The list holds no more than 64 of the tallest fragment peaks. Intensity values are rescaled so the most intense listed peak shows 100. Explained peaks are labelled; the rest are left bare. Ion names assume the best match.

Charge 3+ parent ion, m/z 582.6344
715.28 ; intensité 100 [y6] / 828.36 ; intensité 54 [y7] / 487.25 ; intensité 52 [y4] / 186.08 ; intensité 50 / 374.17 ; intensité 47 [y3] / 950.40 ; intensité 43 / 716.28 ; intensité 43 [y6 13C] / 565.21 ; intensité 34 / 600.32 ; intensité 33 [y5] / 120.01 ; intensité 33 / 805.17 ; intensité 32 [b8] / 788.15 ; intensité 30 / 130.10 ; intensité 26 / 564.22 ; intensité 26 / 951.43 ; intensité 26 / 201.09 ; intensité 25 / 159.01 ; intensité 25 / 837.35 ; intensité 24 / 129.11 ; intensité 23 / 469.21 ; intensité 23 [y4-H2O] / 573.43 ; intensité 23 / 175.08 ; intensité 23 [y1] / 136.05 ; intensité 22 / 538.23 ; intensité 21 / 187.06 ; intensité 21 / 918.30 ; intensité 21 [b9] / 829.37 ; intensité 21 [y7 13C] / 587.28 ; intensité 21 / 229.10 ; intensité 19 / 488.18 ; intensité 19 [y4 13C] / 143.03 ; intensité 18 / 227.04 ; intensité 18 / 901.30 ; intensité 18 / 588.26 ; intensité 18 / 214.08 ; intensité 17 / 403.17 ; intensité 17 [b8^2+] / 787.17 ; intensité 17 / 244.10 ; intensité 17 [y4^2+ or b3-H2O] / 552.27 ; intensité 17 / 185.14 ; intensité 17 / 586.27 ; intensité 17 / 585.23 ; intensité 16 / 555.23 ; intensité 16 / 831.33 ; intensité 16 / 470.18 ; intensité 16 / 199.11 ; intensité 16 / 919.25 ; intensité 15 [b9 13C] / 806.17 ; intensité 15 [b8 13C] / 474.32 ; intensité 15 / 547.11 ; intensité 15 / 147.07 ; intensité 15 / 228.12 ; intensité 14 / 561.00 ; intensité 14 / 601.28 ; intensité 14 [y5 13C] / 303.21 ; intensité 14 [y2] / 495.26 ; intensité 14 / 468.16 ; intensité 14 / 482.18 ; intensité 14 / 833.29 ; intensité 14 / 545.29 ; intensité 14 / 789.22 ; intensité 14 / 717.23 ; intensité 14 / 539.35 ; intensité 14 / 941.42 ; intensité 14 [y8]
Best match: GM[+15.9949]GTNEQALIDIIAQR
Match confidence: confident
PTMs: oxidation on M2 | Formula: C72H124N22O26S | Share of listed intensity explained: 39% | Bond coverage: 8 of 15 | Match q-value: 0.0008 | Protein's organism: Exaiptasia diaphana | Measured neutral mass: 1744.881 Da | Residues whose order the peaks leave open: G1-A8

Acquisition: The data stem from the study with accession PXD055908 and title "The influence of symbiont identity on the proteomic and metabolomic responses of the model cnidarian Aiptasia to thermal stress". The sample was obtained from Exaiptasia diaphana. Recorded for this sample: material: host tissue fraction (symbionts removed). Enzymatic digestion was performed using trypsin. MS2 spectra: HCD, acquired on Orbitrap Fusion Lumos. Fragments were measured at unit resolution, so match them within 0.5 m/z.